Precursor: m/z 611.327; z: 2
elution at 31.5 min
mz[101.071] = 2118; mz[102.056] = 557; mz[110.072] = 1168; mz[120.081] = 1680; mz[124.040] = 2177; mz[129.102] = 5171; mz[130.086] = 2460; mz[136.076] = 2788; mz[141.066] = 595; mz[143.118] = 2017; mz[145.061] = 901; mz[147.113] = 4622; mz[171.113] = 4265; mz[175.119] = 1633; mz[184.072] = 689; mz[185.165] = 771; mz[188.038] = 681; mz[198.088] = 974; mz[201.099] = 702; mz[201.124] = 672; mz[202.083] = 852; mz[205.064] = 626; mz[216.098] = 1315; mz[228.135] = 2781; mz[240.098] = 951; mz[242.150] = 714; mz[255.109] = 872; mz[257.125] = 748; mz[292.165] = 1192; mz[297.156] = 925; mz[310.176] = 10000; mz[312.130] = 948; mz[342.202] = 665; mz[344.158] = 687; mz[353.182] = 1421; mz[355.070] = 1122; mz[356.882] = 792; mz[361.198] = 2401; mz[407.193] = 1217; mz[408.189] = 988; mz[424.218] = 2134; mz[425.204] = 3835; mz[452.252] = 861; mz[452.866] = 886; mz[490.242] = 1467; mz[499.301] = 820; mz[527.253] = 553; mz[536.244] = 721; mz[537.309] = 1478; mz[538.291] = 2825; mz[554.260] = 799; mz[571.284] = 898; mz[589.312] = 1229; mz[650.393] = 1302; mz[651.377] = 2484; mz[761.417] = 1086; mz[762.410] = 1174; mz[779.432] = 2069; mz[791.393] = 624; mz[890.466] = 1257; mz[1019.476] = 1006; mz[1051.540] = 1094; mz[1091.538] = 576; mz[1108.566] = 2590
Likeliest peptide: LGGSQQLLN[Deamidated]YK 0.98
Chemical formula: C54H88N14O18
Backbone bonds with an ion: 9 of 10
Taxon: Homo sapiens
Order not fixed by the main ion series: S4-Q5
Marked peaks: 310.176 y(2); 129.102 y(1)-H2O; 147.113 y(1); 171.113 b(2); 425.204 y(3); 538.291 y(4); 136.076 imm Y; 228.135 b(3); 1108.566 y(10); 651.377 y(5); 130.086 y(1)-NH3; 101.071 imm Q; 779.432 y(6); 143.118 a(2); 216.098 internal-SQ; 890.466 y(7)-NH3; 407.193 y(3)-H2O; 292.165 y(2)-H2O; 762.410 y(6)-NH3; 1051.540 y(9); 198.088 internal-SQ-H2O; 297.156 b(4)-H2O; 145.061 internal-GS; 571.284 b(6); 202.083 internal-GGS; 554.260 b(6)-NH3; 257.125 internal-QQ; 242.150 internal-QL; 184.072 internal-GGS-H2O; 344.158 internal-SQQ; 342.202 internal-LLN[Deamidated]; 1091.538 y(10)-NH3

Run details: Biological source: Homo sapiens. Sample conditions: material: ejaculated spermatozoa. Fragmented using HCD.